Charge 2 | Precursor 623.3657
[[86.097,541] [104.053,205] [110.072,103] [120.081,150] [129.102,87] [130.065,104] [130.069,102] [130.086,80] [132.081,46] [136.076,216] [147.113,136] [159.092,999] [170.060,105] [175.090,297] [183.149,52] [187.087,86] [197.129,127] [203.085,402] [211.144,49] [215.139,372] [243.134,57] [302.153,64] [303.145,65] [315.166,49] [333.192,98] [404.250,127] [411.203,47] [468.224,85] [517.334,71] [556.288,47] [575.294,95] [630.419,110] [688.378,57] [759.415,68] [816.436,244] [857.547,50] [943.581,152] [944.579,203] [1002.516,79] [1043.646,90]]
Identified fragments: 147.113 y1; 404.250 y4; 517.334 y5; 630.419 y6; 857.547 y8; 944.579 y9; 1043.646 y10; 203.085 b2; 302.153 b3; 129.102 y1-H2O; 130.086 y1-NH3; 175.090 a2; 315.166 internal SNI; 86.097 immonium L/I; 104.053 immonium M
Likeliest peptide: MAVSNILISGLK
Estimated probability: 0.99
Elemental formula: C55H100N14O16S | Monoisotopic mass: 1244.7162 Da | Intensity explained: 41% | Cleavages seen: 7 of 11 | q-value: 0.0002 | Residues the ladder does not order: M1-A2, N5-I6, S9-L11
Looks chimeric with: ELWGALNQWK, 2+, precursor 622.83. Ions: 243.134 b2; 333.192 y2; 575.294 y4; 688.378 y5; 759.415 y6; 816.436 y7; 1002.516 y8

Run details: The digestion used trypsin. The instrument in this experiment was Q Exactive.